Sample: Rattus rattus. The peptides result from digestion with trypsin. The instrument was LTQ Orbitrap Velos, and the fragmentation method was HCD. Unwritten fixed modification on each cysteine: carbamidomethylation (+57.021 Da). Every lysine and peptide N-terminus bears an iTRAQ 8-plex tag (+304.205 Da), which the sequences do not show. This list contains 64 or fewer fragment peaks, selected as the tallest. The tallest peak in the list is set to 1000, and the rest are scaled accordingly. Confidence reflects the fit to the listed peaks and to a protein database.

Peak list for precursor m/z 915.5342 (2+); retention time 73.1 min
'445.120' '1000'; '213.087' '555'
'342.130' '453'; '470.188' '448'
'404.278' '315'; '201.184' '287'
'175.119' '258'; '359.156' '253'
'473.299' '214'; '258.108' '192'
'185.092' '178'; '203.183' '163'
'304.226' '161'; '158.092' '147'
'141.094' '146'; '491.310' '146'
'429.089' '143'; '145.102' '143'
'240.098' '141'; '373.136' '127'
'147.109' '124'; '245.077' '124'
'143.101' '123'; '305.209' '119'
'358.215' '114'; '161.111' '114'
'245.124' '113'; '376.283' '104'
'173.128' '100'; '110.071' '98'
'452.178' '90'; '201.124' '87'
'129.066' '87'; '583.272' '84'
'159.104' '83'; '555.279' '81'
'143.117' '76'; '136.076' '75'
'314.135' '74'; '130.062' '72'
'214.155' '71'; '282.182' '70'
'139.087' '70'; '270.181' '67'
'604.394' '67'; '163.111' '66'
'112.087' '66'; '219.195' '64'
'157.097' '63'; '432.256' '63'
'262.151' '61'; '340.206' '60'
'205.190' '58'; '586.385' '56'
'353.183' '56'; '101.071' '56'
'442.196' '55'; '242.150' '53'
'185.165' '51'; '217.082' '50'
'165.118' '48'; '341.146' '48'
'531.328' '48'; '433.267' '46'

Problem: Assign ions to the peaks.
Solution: 404.278 [b1] | 175.119 [y1] | 473.299 [b2-H2O] | 158.092 [y1-NH3] | 491.310 [b2] | 305.209 [intact tag] | 358.215 [y3-NH3] | 245.124 [y2-NH3] | 376.283 [a1] | 604.394 [b3] | 112.087 [imm. R-NH3] | 432.256 [y4] | 262.151 [y2] | 586.385 [b3-H2O] | 101.071 [imm. Q] | 531.328 [y5]

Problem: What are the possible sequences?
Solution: VSLLPDEQIVGISR
Certainty: near certain

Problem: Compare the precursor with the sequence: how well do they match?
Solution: m/z calculated: 915.5355. Resulting error: -1.5 ppm.

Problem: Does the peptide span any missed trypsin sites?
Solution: Count: 0.